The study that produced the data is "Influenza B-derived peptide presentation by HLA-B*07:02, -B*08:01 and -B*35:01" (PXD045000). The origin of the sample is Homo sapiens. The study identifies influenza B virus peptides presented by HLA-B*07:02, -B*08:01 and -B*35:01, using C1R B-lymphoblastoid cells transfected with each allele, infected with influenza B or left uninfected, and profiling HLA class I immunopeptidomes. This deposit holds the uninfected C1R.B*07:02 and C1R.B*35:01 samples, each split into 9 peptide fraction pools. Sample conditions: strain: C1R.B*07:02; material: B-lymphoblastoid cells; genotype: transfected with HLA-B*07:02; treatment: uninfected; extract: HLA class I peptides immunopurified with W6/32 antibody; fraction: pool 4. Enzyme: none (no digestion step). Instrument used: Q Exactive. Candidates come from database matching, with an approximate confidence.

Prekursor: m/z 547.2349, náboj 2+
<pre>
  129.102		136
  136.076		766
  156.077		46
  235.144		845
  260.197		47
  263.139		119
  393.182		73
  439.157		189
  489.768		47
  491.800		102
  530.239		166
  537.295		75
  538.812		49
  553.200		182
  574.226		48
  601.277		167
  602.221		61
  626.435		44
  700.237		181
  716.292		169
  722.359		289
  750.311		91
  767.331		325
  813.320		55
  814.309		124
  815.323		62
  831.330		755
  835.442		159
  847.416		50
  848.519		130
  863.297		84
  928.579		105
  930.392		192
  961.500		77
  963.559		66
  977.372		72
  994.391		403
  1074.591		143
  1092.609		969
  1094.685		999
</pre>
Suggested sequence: VYDDAHNM[Oxidation]L (99%)
Error: +0.6 ppm; Matched intensity: 52%; Bonds covered: 7 of 8; Source protein: Methionine synthase (MTR, Q99707); Order taken from the database: M8-L9
Identified fragments: y3 at 393.182; y4 at 530.239; y5 at 601.277; y6 at 716.292; y7 at 831.330; y8 at 994.391; b2 at 263.139; b7 at 815.323; y7-CH4SO at 767.331; y7-H2O at 813.320; y7-NH3 at 814.309; y8-CH4SO at 930.392; y8-NH3 at 977.372; a2 at 235.144; int DDAH at 439.157; immonium Y at 136.076